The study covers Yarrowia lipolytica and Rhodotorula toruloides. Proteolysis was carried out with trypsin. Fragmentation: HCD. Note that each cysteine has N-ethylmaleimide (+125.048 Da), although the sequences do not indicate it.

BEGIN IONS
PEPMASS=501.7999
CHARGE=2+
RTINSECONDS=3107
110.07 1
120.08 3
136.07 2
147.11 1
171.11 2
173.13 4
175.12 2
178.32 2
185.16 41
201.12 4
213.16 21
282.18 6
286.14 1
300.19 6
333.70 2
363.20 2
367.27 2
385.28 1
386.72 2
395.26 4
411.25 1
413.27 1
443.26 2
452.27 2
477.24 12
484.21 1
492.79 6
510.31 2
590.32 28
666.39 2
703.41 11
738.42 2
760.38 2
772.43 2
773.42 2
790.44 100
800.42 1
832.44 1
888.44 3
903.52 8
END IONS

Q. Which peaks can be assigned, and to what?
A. 175.12 y1 +R, 363.20 y3 +ST, 477.24 y4 +N, 590.32 y5 +L, 703.41 y6 +I, 790.44 y7 +S, 903.52 y8 +L, 452.27 y8^2, 213.16 b2 +VL, 300.19 b3 +S, 413.27 b4 +I, 772.43 y7-H2O, 773.42 y7-NH3, 386.72 y7-H2O^2, 443.26 y8-H2O^2, 282.18 b3-H2O, 395.26 b4-H2O, 185.16 a2, 385.28 a4, 492.79 p-H2O^2, 173.13 internal LS-CO, 201.12 internal LS

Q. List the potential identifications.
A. VLSILNSTR
Estimated confidence: 99%

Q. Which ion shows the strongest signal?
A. m/z 790.44 is y7: the last 7 residues (SILNSTR), charge 1+.

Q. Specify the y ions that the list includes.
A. y1, y3, y4, y5, y6, y7 and y8.

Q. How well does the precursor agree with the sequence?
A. The error is -1.7 ppm relative to the theoretical m/z of 501.8007.